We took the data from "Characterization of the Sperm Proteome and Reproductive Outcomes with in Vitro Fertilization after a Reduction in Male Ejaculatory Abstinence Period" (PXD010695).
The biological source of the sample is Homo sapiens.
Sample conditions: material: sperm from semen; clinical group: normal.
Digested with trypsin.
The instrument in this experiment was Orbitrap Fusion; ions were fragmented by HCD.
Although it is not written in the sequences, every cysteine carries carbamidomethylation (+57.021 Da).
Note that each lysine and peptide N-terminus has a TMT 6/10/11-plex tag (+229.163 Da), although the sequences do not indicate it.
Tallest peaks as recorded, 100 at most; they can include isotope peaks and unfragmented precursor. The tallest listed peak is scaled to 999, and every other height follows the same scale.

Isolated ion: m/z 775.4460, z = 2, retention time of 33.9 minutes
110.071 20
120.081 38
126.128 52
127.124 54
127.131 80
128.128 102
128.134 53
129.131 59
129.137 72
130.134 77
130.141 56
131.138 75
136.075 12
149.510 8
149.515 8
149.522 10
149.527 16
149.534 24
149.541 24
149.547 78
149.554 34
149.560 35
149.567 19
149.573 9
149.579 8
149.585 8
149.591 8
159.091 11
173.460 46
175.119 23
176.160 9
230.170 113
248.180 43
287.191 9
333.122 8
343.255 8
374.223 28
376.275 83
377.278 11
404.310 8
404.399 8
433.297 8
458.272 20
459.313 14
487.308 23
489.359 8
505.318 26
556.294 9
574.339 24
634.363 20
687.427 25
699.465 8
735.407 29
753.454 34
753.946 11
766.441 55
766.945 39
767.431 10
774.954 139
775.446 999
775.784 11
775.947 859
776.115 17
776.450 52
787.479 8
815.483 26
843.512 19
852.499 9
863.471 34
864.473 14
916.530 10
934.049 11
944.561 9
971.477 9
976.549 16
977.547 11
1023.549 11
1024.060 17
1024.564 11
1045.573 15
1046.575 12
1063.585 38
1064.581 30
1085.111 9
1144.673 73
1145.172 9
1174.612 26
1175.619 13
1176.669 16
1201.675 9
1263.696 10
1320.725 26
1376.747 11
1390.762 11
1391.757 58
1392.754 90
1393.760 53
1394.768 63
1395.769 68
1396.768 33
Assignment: GSISIQTEEK
How sure: high, 99%
Could also be: -
Mods: only the fixed ones | Theoretical neutral mass: 1548.8765 Da | Mass error: +0.6 ppm | Matched intensity: 70% | From protein: Semenogelin-2 (SEMG2, Q02383) | Protein's organism: Homo sapiens | Neutral mass: 1548.877 Da | Stretches of unproven order: none
Fragment ions: 126.13 = reporter; 127.12 = reporter; 127.13 = reporter; 128.13 = reporter; 128.13 = reporter; 129.13 = reporter; 129.14 = reporter; 130.13 = reporter; 130.14 = reporter; 131.14 = reporter; 230.17 = intact tag; 287.19 = b1; 374.22 = b2; 376.28 = y1; 377.28 = y1 13C; 459.31 = a3; 487.31 = b3; 505.32 = y2; 574.34 = b4; 634.36 = y3; 687.43 = b5; 735.41 = y4; 766.44 = parent-H2O(2+); 766.95 = parent-H2O(2+) 13C; 775.45 = parent(2+); 775.95 = parent(2+) 13C; 776.45 = parent(2+) 13C2; 815.48 = b6; 863.47 = y5; 864.47 = y5 13C; 916.53 = b7; 976.55 = y6; 977.55 = y6 13C; 1045.57 = b8; 1046.58 = b8 13C; 1063.59 = y7; 1064.58 = y7 13C; 1174.61 = b9; 1175.62 = b9 13C; 1176.67 = y8; 1263.70 = y9